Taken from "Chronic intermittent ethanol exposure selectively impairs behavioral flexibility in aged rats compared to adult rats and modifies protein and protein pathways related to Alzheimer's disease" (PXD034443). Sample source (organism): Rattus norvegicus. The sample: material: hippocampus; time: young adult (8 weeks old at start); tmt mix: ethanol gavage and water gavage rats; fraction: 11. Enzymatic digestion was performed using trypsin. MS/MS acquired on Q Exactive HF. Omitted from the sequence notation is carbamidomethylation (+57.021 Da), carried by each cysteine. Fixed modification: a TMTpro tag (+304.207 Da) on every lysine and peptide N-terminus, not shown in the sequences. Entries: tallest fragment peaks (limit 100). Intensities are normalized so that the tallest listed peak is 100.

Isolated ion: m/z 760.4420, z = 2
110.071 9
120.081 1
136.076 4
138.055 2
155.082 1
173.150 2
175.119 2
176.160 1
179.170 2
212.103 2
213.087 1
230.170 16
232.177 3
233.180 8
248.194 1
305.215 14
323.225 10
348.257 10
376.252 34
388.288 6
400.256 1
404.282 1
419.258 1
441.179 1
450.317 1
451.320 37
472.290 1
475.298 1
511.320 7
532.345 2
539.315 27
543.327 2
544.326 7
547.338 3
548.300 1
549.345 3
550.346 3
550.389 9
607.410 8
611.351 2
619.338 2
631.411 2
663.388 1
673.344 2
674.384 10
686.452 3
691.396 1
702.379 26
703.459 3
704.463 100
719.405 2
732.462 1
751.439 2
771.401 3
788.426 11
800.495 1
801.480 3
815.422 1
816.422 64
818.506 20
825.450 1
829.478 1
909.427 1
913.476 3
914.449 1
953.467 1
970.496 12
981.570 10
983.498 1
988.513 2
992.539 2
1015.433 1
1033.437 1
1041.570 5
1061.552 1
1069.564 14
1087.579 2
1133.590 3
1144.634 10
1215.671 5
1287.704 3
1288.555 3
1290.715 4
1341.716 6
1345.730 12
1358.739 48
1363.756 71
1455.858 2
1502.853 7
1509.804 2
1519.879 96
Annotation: 136.076 = imm. Y, 155.082 = int PG, 212.103 = int NP, 305.215 = cleaved tag, 348.257 = a_1, 376.252 = b_1, 441.179 = int YYN, 451.320 = y_1, 511.320 = a_2, 539.315 = b_2, 550.389 = y_2, 607.410 = y_3, 674.384 = a_3, 686.452 = y_4-H2O, 702.379 = b_3, 704.463 = y_4, 751.439 = parent-H2O^2, 788.426 = a_4, 801.480 = y_5-NH3, 816.422 = b_4, 818.506 = y_5, 913.476 = b_5, 953.467 = b_6-NH3, 970.496 = b_6, 981.570 = y_6, 1041.570 = a_7, 1069.564 = b_7, 1144.634 = y_7, 1519.879 = parent
Proposed peptides: {"AYYNPGVK": "confident"}
Calculated mass: 1518.8692 Da | Matched intensity: 65% | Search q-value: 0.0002 | From protein: Disintegrin and metalloproteinase domain-containing protein 17 (Adam17, Q9Z1K9) | Protein positions: 368-375 | Organism: Rattus norvegicus | Precursor neutral mass: 1518.869 Da | Order taken from the database: none